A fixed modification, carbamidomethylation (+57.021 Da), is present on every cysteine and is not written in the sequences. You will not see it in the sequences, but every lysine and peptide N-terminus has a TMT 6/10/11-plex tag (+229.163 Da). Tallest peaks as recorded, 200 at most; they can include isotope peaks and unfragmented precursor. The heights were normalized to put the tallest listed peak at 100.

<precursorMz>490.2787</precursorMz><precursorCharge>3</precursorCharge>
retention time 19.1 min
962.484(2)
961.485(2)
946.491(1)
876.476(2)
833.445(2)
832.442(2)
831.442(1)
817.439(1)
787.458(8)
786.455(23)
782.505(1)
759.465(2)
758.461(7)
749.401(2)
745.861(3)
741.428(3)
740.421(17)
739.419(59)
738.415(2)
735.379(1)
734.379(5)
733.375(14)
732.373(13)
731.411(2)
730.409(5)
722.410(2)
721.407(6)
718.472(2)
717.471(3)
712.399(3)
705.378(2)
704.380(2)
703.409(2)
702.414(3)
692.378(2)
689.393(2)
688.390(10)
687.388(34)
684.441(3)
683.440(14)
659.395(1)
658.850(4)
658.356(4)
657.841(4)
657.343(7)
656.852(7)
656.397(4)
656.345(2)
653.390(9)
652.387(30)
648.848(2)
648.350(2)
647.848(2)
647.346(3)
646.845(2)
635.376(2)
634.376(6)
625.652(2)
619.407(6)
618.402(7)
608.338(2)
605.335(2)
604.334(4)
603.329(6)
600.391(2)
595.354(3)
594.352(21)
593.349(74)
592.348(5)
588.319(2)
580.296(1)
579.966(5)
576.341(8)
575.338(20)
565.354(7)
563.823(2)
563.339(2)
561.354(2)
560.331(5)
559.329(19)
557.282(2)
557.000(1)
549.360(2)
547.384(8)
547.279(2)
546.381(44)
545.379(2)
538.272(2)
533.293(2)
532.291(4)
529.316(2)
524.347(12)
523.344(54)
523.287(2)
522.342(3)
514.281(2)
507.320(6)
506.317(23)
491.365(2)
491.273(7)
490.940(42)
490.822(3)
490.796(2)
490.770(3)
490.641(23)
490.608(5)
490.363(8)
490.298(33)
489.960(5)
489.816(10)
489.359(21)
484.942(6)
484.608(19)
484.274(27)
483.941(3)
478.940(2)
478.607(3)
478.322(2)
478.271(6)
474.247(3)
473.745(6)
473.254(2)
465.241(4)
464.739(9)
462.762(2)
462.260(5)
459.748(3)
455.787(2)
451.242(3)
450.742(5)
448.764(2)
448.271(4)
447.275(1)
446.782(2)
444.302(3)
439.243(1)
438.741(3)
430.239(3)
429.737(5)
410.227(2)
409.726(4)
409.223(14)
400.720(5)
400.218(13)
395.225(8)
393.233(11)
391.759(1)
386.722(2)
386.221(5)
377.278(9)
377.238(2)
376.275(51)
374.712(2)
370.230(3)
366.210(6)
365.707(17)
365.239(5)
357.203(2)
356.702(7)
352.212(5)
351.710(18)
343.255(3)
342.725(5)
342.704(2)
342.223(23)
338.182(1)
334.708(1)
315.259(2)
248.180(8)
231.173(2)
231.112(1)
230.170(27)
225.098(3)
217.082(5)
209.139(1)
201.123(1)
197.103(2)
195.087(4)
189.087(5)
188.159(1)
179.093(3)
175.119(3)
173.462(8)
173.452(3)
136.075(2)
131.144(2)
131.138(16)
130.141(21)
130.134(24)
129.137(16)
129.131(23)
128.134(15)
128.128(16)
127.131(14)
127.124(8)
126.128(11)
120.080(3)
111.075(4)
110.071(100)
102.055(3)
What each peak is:
mz,ion
376.275,y1 +K
523.344,y2 +F
652.387,y3 +E
739.419,y4 +S
876.476,y5 +H
438.741,y5 2+
393.233,b1 +Y
506.317,b2 +L
593.349,b3 +S
730.409,b4 +H
365.707,b4 2+
817.439,b5 +S
409.223,b5 2+
946.491,b6 +E
473.745,b6 2+
547.279,b7 2+ +F
634.376,y3-H2O
721.407,y4-H2O
429.737,y5-H2O 2+
473.254,y6-H2O 2+
575.338,b3-H2O
712.399,b4-H2O
356.702,b4-H2O 2+
400.218,b5-H2O 2+
464.739,b6-H2O 2+
538.272,b7-H2O 2+
365.239,a1
478.322,a2
565.354,a3
702.414,a4
484.274,precursor-H2O 3+
189.087,int SE-CO
197.103,int SH-CO
201.123,int LS
217.082,int SE
225.098,int SH
338.182,int LSH
102.055,E immonium
110.071,H immonium
120.080,F immonium
136.075,Y immonium
230.170,whole tag
126.128,reporter
127.124,reporter
127.131,reporter
128.128,reporter
128.134,reporter
129.131,reporter
129.137,reporter
130.134,reporter
130.141,reporter
131.138,reporter
131.144,reporter
111.075,H immonium M+1
231.173,whole tag M+1
357.203,b4-H2O 2+ M+1
366.210,b4 2+ M+1
377.278,y1 M+1
400.720,b5-H2O 2+ M+1
409.726,b5 2+ M+1
410.227,b5 2+ M+2
430.239,y5-H2O 2+ M+1
439.243,y5 2+ M+1
465.241,b6-H2O 2+ M+1
474.247,b6 2+ M+1
484.608,precursor-H2O 3+ M+1
484.942,precursor-H2O 3+ M+2
507.320,b2 M+1
524.347,y2 M+1
576.341,b3-H2O M+1
594.352,b3 M+1
595.354,b3 M+2
635.376,y3-H2O M+1
653.390,y3 M+1
722.410,y4-H2O M+1
731.411,b4 M+1
740.421,y4 M+1
741.428,y4 M+2
Best match: YLSHSEFK
Posterior probability: 0.99
Elemental formula: C63[13C]8H107N13[15N]2O18 | Mass error: +1.0 ppm | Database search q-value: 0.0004 | Protein: Stalled ribosome sensor GCN1 (GCN1, Q92616) | Neutral mass: 1467.814 Da

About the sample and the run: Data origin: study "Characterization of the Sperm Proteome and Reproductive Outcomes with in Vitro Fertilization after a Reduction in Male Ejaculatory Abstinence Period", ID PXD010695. The material is from Homo sapiens. The digestion used trypsin. The instrument in this experiment was Orbitrap Fusion; ions were fragmented by HCD.